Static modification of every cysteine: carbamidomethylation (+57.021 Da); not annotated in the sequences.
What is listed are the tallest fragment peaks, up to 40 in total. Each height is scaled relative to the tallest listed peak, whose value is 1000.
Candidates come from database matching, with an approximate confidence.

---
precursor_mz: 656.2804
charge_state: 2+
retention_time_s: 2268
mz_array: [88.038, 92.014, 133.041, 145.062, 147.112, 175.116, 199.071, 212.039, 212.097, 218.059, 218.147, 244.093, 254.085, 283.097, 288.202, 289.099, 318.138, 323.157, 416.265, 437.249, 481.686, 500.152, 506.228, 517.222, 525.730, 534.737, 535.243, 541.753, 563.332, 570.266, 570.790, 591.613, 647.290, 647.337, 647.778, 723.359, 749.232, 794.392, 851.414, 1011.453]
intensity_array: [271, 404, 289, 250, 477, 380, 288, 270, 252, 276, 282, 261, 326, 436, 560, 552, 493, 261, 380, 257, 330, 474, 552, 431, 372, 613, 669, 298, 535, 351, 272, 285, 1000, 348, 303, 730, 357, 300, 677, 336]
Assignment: DGAGCGACFQIR (99%)
Mods: only the fixed ones
Precursor error: -2.5 ppm
Backbone bonds with an ion: 10 of 11
Protein: Expansin-like A1 (L484_014354, W9RTP1)
Precursor neutral mass: 1310.546 Da
Residues whose order the peaks leave open: D1-G2
Labelled peaks: 647.290 parent-H2O++; 723.359 y5+; 851.414 y7+; 535.243 y9++ 13C; 534.737 y9++; 288.202 y2+; 506.228 y8++; 563.332 y4+; 500.152 b6-H2O+; 175.116 y1+; 416.265 y3+; 749.232 b8+; 570.266 y10++; 1011.453 y8+; 647.778 parent-NH3++; 794.392 y6+; 133.041 imm. C(cam); 218.059 int GC; 88.038 a1+; 244.093 b3+; 145.062 a2+

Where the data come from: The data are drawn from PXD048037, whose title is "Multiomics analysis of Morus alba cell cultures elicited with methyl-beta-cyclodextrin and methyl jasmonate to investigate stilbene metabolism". Source species: Morus alba. Sample details: material: suspension culture cells; extract: total protein, phenol extraction, tryptic digest; time: 48 h. Proteins were digested with trypsin. Fragmentation: CID; instrument: 6550 iFunnel Q-TOF LC/MS.